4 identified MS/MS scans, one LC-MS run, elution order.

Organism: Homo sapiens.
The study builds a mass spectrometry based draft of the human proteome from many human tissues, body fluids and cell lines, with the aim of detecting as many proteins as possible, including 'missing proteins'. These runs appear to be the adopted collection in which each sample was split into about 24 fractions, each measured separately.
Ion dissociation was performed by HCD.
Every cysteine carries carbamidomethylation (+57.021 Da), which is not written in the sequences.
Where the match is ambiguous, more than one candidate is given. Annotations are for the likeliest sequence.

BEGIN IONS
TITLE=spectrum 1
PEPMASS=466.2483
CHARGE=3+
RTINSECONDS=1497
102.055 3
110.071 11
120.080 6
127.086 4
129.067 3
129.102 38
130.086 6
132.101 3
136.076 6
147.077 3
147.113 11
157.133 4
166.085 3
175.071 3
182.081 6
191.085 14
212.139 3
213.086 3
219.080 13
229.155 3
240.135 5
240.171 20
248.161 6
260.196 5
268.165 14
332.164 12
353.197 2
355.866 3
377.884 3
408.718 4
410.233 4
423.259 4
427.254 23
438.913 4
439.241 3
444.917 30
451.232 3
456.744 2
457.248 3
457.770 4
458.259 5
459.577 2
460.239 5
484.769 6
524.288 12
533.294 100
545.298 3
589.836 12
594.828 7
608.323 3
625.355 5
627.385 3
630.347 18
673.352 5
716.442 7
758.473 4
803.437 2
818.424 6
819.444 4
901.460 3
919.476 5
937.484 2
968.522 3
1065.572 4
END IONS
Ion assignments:
533.29: y9²⁺
129.10: y1-H2O
444.92: precursor-CH4SO³⁺
427.25: y7²⁺
268.17: b3-CH4SO
191.09: a2
219.08: b2
524.29: y9-H2O²⁺
589.84: y10²⁺
332.16: b3
147.11: y1
110.07: imm H
716.44: y6
248.16: y2
130.09: y1-NH3
484.77: y8²⁺
625.36: y11²⁺
1065.57: y9
355.87: y9³⁺
968.52: y8
213.09: internal-PD
Leading candidate: M[Oxidation]AIPDHARQLTK 99%
Matched intensity: 63%
Observed mass: 1395.723 Da
Order not fixed by the main ion series: A7-L10

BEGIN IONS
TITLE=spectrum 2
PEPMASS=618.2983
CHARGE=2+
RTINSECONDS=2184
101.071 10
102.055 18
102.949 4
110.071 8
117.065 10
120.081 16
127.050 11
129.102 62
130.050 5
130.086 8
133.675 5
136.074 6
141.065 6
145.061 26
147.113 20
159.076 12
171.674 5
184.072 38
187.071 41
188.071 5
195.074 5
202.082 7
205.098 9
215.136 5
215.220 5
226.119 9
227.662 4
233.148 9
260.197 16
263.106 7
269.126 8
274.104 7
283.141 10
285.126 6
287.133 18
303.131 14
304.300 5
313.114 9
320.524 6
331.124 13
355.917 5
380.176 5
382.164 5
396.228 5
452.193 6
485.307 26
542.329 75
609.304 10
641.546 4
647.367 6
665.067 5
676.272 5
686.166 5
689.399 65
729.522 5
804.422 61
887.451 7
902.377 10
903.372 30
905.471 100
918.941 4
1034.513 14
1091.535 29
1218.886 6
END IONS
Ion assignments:
905.47: y8
542.33: y5
689.40: y6
129.10: y1-H2O
804.42: y7
187.07: internal-GE
184.07: b3-H2O
1091.54: y10
145.06: b2
485.31: y4
147.11: y1
102.06: imm E
260.20: y2
120.08: imm F
303.13: a4
1034.51: y9
331.12: b4
159.08: internal-GE-CO
127.05: b2-H2O
283.14: internal-GPQ
101.07: imm Q
117.07: a2
226.12: internal-PQ
205.10: internal-FG
313.11: b4-H2O
130.09: y1-NH3
202.08: b3
274.10: internal-SGE
Leading candidate: GSGETDFGPQLK 99%
Matched intensity: 75%
Observed mass: 1234.582 Da
Order not fixed by the main ion series: G1-S2, P9-Q10

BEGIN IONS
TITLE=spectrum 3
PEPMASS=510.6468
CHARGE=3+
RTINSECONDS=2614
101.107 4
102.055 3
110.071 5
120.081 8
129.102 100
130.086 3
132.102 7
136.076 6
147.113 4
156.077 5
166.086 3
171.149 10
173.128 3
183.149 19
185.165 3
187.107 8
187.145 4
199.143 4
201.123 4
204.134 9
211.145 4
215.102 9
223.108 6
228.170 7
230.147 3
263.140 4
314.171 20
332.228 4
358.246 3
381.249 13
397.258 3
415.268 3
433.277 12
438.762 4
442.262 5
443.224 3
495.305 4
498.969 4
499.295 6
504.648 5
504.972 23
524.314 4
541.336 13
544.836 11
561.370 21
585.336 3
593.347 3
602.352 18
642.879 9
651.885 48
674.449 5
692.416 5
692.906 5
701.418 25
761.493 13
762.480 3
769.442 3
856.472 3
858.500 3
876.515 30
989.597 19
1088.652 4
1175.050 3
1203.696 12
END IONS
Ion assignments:
129.10: y1-H2O
651.89: y12²⁺
876.52: y8
701.42: y13²⁺
504.97: precursor-NH3³⁺
561.37: y5
314.17: internal-VVD
989.60: y9
602.35: y11²⁺
761.49: y7
381.25: y7²⁺
541.34: b5
433.28: y4
1203.70: y11
544.84: y10²⁺
171.15: internal-VV-CO
642.88: y12-H2O²⁺
204.13: y2
215.10: internal-VD
187.11: y2-NH3
228.17: b2
692.91: y13-NH3²⁺
504.65: precursor-H2O³⁺
692.42: b13²⁺
674.45: y6
442.26: b4
199.14: internal-VV
211.15: b2-NH3
1088.65: y10
524.31: b5-NH3
332.23: y3
147.11: y1
101.11: a1
495.31: y9²⁺
201.12: internal-SI
438.76: y8²⁺
593.35: y11-H2O²⁺
358.25: internal-KTK
858.50: y8-H2O
130.09: y1-NH3
173.13: internal-SI-CO
769.44: b7
856.47: b8
415.27: y4-H2O
Leading candidate: KVVDVLDSIKTKGK 99%
Matched intensity: 84%
Observed mass: 1528.919 Da
Order not fixed by the main ion series: none

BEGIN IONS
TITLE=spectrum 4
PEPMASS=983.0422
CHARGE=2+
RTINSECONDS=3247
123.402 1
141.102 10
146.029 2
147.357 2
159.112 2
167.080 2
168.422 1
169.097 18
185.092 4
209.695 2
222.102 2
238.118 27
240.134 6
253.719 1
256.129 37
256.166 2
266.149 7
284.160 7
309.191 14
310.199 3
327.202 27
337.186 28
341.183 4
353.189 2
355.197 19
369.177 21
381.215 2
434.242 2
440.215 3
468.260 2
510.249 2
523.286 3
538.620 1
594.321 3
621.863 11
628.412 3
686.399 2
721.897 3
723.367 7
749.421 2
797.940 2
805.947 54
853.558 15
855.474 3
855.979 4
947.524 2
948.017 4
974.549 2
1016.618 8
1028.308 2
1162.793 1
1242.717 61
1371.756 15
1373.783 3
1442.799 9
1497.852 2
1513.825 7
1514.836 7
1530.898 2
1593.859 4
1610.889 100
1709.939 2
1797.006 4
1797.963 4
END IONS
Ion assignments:
1610.89: y15
1242.72: y11
805.95: y15²⁺
256.13: b3
337.19: b4-H2O
327.20: a4
238.12: b3-H2O
369.18: internal-PAAE
355.20: b4
169.10: b2
1371.76: y12
853.56: y8
621.86: y11²⁺
141.10: a2
1442.80: y13
1016.62: y9
1514.84: y14 iso1
284.16: internal-PSV
266.15: internal-PSV-H2O
1513.83: y14
723.37: b8
240.13: internal-PAA
855.98: y16²⁺ iso1
1593.86: y15-NH3
185.09: internal-PS
855.47: y16²⁺
628.41: y6
523.29: b6
594.32: b7
721.90: y13²⁺
947.52: y18²⁺
434.24: b5-H2O
167.08: internal-PS-H2O
381.22: internal-PSVP
Leading candidate: APSVPAAEPEYPKGIRAVL 99%
Matched intensity: 87%
Observed mass: 1964.070 Da
Order not fixed by the main ion series: P9-E10, P12-K13, G14-L19